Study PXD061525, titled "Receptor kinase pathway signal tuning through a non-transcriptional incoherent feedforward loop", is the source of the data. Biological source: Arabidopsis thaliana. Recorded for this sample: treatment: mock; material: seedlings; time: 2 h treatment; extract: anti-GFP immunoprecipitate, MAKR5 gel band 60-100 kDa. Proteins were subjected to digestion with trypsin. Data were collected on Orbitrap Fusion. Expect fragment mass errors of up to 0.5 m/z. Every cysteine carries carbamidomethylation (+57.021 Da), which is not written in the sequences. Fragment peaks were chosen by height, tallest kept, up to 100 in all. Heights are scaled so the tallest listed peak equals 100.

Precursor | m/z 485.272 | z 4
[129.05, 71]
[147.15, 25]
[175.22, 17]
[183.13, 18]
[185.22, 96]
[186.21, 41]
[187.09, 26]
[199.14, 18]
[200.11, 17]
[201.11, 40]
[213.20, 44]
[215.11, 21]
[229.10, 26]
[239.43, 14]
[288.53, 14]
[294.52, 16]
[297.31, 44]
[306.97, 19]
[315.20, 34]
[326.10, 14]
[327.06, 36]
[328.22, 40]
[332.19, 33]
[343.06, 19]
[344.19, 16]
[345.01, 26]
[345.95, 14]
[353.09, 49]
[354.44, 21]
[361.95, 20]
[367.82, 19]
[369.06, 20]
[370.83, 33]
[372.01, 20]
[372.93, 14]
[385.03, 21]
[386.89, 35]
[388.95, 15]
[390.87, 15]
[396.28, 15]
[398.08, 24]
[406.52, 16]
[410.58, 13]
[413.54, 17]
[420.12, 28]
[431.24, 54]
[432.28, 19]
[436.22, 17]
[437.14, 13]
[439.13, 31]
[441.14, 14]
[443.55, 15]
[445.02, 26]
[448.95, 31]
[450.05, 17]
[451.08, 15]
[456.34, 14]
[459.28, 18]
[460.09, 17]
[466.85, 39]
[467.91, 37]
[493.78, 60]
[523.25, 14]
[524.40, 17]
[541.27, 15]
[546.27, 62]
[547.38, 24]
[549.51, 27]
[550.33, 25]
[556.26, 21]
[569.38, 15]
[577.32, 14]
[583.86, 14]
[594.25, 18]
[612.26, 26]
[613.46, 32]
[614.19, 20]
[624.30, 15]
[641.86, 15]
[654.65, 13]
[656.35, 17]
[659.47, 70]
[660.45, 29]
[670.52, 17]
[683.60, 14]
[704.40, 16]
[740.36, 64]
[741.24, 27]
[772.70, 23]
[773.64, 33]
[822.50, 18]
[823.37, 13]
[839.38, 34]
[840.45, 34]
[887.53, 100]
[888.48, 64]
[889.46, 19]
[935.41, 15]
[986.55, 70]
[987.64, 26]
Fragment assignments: 147.15 -> y1, 332.19 -> y3, 431.24 -> y4, 546.27 -> y5, 659.47 -> y6, 386.89 -> y7++, 887.53 -> y8, 986.55 -> y9, 493.78 -> y9++, 466.85 -> y13+++, 353.09 -> b3, 612.26 -> b6, 740.36 -> b7, 370.83 -> b7++, 839.38 -> b8, 583.86 -> b11++, 129.05 -> y1-H2O, 436.22 -> b4-H2O, 594.25 -> b6-H2O, 541.27 -> b5 or y10-H2O++, 432.28 -> y4 isotope, 547.38 -> y5 isotope, 660.45 -> y6 isotope, 741.24 -> b7 isotope, 888.48 -> y8 isotope, 987.64 -> y9 isotope
Best candidate: TNHTSAQVIVDLLDVGKK
How sure: very high, 99%
Competing matches: nothing close
Modified residues: none
Molecular formula: C84H144N24O28
Bonds covered: 13 of 17
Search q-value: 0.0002